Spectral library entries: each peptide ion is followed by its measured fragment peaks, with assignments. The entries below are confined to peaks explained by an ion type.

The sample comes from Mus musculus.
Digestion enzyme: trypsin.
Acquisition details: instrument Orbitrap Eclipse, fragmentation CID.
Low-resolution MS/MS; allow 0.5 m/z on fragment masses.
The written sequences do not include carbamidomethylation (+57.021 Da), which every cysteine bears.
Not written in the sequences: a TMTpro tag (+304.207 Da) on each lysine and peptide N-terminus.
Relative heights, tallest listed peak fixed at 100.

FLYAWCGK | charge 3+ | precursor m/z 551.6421
334.74	41	y3++
400.44	9	b4++
427.78	39	y4++
451.44	22	y1
452.49	5	y1 isotope
463.30	8	y5++
493.45	63	b5++
508.42	100	y2
536.57	9	y6-NH3++
573.31	33	b6++
602.10	9	b7++
668.37	30	y3
728.41	12	b3
799.52	69	b4
800.49	12	b4 isotope
985.51	28	b5
986.58	7	b5 isotope
Confidence: 0.99

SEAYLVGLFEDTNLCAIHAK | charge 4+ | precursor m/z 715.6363
434.89	9	b5++
451.30	6	y1
502.56	12	y6++
559.03	8	y7++
615.77	5	y8++
631.92	11	y14+++
659.30	6	y3
666.63	14	y9++
755.35	9	b4
756.40	5	b4 isotope
788.61	64	y11++
853.15	10	y12-H2O++
862.26	100	y12++
868.50	15	b5
869.61	6	b5 isotope
918.91	13	y13++
929.39	10	b14++
947.02	23	y14++
967.53	13	b6
968.53	5	b6 isotope
1009.34	5	b15++
1024.57	8	b7
1137.56	6	b8
Confidence: 0.99

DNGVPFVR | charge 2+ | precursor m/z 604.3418
175.11	4	y1
420.32	60	b1
501.30	28	y4-NH3
518.43	25	y4
534.24	4	b2
591.27	7	b3
595.66	47	prec-H2O++
662.34	13	a4
674.43	7	y6
690.45	82	b4
788.47	100	y7
789.43	8	y7 isotope
934.50	14	b6
1033.55	25	b7
Confidence: 0.99